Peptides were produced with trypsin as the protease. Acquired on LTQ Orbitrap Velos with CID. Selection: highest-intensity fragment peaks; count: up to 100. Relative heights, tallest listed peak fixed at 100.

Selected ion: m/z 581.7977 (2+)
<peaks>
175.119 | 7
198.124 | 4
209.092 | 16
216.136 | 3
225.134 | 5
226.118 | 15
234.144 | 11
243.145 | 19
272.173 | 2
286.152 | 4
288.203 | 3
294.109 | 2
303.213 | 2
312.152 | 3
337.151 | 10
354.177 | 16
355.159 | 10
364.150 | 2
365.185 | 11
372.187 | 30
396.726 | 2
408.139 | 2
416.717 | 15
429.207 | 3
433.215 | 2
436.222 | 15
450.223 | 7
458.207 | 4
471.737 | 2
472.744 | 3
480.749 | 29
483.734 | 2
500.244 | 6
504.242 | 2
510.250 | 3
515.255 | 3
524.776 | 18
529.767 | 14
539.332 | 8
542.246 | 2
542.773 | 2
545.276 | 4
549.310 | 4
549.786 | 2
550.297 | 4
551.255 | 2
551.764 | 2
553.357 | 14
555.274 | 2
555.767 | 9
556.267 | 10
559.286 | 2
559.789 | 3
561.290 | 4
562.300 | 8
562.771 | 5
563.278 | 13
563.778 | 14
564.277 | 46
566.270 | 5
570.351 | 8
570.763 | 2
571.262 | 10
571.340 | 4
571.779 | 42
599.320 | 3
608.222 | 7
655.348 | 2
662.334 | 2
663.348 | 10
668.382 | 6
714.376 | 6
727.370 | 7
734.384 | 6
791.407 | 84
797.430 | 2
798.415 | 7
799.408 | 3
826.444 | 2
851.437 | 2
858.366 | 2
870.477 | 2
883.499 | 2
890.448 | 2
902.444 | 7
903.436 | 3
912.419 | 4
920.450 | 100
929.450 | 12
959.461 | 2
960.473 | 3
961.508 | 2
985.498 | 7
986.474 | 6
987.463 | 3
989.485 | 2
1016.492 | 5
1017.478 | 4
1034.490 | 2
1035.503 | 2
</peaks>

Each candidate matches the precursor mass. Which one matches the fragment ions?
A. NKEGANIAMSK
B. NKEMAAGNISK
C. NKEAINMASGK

NKEGANIAMSK, option A.

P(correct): 99%
Explained peaks: 234.144: y2+, 365.185: y3+, 436.222: y4+, 549.310: y5+, 663.348: y6+, 734.384: y7+, 791.407: y8+, 920.450: y9+, 524.776: y10++, 243.145: b2+, 372.187: b3+, 429.207: b4+, 500.244: b5+, 727.370: b7+, 798.415: b8+, 929.450: b9+, 216.136: y2-H2O+, 902.444: y9-H2O+, 225.134: b2-H2O+, 226.118: b2-NH3+, 354.177: b3-H2O+, 355.159: b3-NH3+, 912.419: b9-NH3+